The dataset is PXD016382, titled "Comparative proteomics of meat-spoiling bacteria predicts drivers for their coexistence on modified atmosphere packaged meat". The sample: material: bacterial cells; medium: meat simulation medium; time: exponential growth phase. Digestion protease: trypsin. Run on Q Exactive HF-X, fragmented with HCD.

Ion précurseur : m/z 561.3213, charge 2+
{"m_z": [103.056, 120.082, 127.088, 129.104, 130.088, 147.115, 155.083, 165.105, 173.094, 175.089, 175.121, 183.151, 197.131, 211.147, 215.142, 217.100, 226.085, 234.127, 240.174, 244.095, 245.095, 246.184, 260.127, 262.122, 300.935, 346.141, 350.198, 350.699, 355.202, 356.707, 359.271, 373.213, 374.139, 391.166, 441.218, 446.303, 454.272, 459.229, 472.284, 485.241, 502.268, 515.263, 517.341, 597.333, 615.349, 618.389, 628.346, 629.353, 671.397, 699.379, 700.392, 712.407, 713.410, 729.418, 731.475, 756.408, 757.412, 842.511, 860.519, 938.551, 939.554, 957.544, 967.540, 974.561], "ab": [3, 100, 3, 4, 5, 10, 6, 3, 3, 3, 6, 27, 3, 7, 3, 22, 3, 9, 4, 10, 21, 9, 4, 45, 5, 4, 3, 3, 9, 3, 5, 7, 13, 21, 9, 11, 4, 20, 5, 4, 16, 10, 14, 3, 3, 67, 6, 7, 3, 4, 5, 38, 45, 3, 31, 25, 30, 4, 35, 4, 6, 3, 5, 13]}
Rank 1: FNEITASLVK
Confidence: 99%
Other candidates: none
Modified residues: none | Formula: C51H84N12O16 | Calculated mass: 1120.6128 Da | Precursor error: +13.6 ppm | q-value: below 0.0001 | Precursor neutral mass: 1120.628 Da | Order taken from the database: none
Marked peaks: {"120.082": "F immonium", "129.104": "y1-H2O+", "130.088": "y1-NH3+", "147.115": "y1+", "155.083": "internal TA-H2O", "173.094": "internal TA", "197.131": "internal IT-H2O", "215.142": "internal IT", "226.085": "internal NE-H2O", "234.127": "a2+", "244.095": "internal NE", "245.095": "b2-NH3+", "246.184": "y2+", "260.127": "internal TAS", "262.122": "b2+", "359.271": "y3+", "373.213": "internal ITAS", "374.139": "b3-NH3+", "391.166": "b3+", "446.303": "y4+", "517.341": "y5+", "618.389": "y6+", "731.475": "y7+", "842.511": "y8-H2O+", "860.519": "y8+", "957.544": "y9-NH3+", "974.561": "y9+"}
Likely interfering peptide: RTGAEIAGPIPLPTER, 3+, precursor 559.99. Ions: y1+ 175.121, y4+ 502.268, b5+ 515.263, y5+ 615.349, b6+ 628.346, y6+ 712.407, b8+ 756.408